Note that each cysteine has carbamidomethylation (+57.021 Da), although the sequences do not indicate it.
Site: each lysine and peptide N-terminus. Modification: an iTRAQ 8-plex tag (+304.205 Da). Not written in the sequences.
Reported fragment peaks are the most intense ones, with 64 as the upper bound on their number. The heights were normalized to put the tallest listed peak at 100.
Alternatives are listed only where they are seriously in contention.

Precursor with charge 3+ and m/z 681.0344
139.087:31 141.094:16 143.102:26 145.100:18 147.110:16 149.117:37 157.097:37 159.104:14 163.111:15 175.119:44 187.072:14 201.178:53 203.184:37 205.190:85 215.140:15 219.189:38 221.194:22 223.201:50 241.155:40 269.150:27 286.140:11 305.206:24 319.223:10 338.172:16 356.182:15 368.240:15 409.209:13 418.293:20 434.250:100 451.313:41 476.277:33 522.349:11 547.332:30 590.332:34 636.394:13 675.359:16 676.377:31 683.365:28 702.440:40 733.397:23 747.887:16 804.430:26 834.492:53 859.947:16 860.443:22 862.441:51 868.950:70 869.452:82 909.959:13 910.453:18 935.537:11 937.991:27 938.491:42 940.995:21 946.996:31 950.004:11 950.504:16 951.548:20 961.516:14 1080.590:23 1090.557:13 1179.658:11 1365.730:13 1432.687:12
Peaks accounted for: 175.12 [y1]; 368.24 [y3^2]; 951.55 [y5]; 476.28 [y5^2]; 1080.59 [y6]; 1179.66 [y7]; 590.33 [y7^2]; 1365.73 [y9]; 683.37 [y9^2]; 747.89 [y10^2]; 804.43 [y11^2]; 434.25 [b1]; 547.33 [b2]; 676.38 [b3]; 733.40 [b4]; 862.44 [b5]; 961.52 [b6]; 1090.56 [b7]; 675.36 [p-NH3^3]; 286.14 [GEV internal]
Top hit: ELEGEVESEQKR
Confidence: 99%
Mods: only the fixed ones; Chemical formula: C72[13C]14H145N23[15N]2O31; Theoretical neutral mass: 2040.0949 Da; Explained intensity: 31%; Bonds covered: 9 of 11; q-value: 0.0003; Neutral mass: 2040.081 Da; Order not shown by the fragments: S8-E9, Q10-K11

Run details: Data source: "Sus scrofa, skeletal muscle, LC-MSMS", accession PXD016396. The sample material stems from Sus scrofa domesticus. Recorded for this sample: run type: fraction series; strain: Duroc x Landrace x Large White crossbred; material: longissimus dorsi skeletal muscle; multiplexed diets: control (1.31% lysine), lysine deficiency (0.83% lysine), lysine rescue, pooled reference; fraction: 8. The proteins underwent trypsin digestion. These are HCD spectra acquired on Orbitrap Fusion.